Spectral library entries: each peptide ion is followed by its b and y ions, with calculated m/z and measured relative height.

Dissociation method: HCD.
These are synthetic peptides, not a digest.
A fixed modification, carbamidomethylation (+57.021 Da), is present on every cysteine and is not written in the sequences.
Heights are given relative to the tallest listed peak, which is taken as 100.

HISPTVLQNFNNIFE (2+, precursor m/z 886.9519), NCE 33
148.060 34 y1
251.150 100 b2
295.129 98 y2
338.182 44 b3
374.721 11 b7^2+
495.772 17 b9^2+
536.283 16 b5
569.306 11 b10^2+
635.351 77 b6
683.349 34 b12^2+
739.891 13 b13^2+
748.435 53 b7
876.494 45 b8
990.537 34 b9
1137.605 31 b10
1251.648 16 b11
1365.691 38 b12
1478.775 22 b13

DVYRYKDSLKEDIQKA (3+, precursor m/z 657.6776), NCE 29
215.103 8 b2
218.150 53 y2
346.208 4 y3
413.216 2 b6^2+
416.232 8 y7^2+
459.293 8 y4
470.730 8 b7^2+
514.246 4 b8^2+
516.290 20 y9^2+
534.267 8 b4
570.788 6 b9^2+
574.320 6 y5
634.835 31 b10^2+
697.330 4 b5
699.357 12 b11^2+
703.362 16 y6
756.870 45 b12^2+
797.433 2 y13^2+
813.412 53 b13^2+
825.425 10 b6
831.457 14 y7
877.441 100 b14^2+
878.965 8 y14^2+
940.452 24 b7
1027.484 4 b8
1140.568 8 b9

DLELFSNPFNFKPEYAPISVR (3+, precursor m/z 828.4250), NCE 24
175.119 2 y1
229.118 52 b2
286.182 2 y5^2+
358.161 91 b3
361.219 1 y3
471.245 36 b4
516.280 15 y9^2+
571.356 11 y5
580.327 14 y10^2+
618.313 13 b5
642.393 4 y6
653.861 5 y11^2+
705.345 5 b6
710.883 7 y12^2+
784.417 3 y13^2+
805.457 5 y7
819.388 3 b7
832.943 70 y14^2+
889.965 30 y15^2+
933.481 96 y16^2+
934.499 48 y8
1007.015 100 y17^2+
1031.552 32 y9
1063.557 44 y18^2+
1128.078 17 y19^2+
1159.647 3 y10
1324.621 3 b11

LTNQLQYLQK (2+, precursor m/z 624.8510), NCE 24
147.113 34 y1
215.139 52 b2
275.171 30 y2
329.182 9 b3
388.255 28 y3
457.241 35 b4
460.764 5 y7^2+
517.785 70 y8^2+
551.319 60 y4
568.309 43 y9^2+
570.325 24 b5
679.377 80 y5
698.383 11 b6
792.461 93 y6
861.446 11 b7
920.520 40 y7
974.531 9 b8
1034.563 100 y8
1102.589 9 b9
1135.611 19 y9

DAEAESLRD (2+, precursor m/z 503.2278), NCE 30
134.045 6 y1
187.071 70 b2
290.146 12 y2
310.156 2 y5^2+
316.114 38 b3
387.151 9 b4
403.230 11 y3
490.262 46 y4
619.305 62 y5
690.342 100 y6
819.384 53 y7

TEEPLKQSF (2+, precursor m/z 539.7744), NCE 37
166.086 33 y1
231.098 100 b2
253.118 13 y2
360.140 10 b3
360.208 11 y6^2+
381.177 6 y3
457.193 2 b4
509.272 31 y4
570.277 1 b5
622.356 7 y5
719.409 29 y6
826.430 2 b7
848.451 3 y7
913.463 1 b8

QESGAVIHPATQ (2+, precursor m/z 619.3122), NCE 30
147.076 55 y1
248.124 36 y2
258.108 48 b2
319.161 4 y3
345.140 8 b3
383.216 2 y7^2+
416.214 100 y4
473.199 2 b5
490.762 2 y10^2+
546.278 2 b11^2+
553.273 36 y5
572.267 2 b6
666.357 40 y6
685.352 2 b7
765.425 42 y7
822.410 7 b8
836.462 16 y8
893.484 24 y9
980.516 59 y10
1091.548 6 b11
1109.559 8 y11

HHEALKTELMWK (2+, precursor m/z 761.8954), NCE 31
147.113 17 y1
275.125 94 b2
333.192 50 y2
404.168 11 b3
464.233 17 y3
475.205 11 b4
530.283 6 b9^2+
577.317 11 y4
588.289 28 b5
595.803 11 b10^2+
688.843 11 b11^2+
693.366 100 y11^2+
706.359 6 y5
716.384 11 b6
807.407 11 y6
935.502 11 y7
946.474 6 b8
1048.586 11 y8
1059.558 11 b9
1119.623 28 y9
1190.599 17 b10
1248.666 56 y10
1385.725 11 y11

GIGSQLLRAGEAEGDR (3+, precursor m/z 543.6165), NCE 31
171.113 6 b2
175.119 4 y1
228.134 2 b3
347.167 3 y3
476.210 1 y4
480.728 4 y9^2+
537.270 9 y10^2+
547.247 3 y5
593.812 11 y11^2+
657.842 9 y12^2+
701.358 9 y13^2+
729.868 100 y14^2+
733.311 2 y7
804.348 3 y8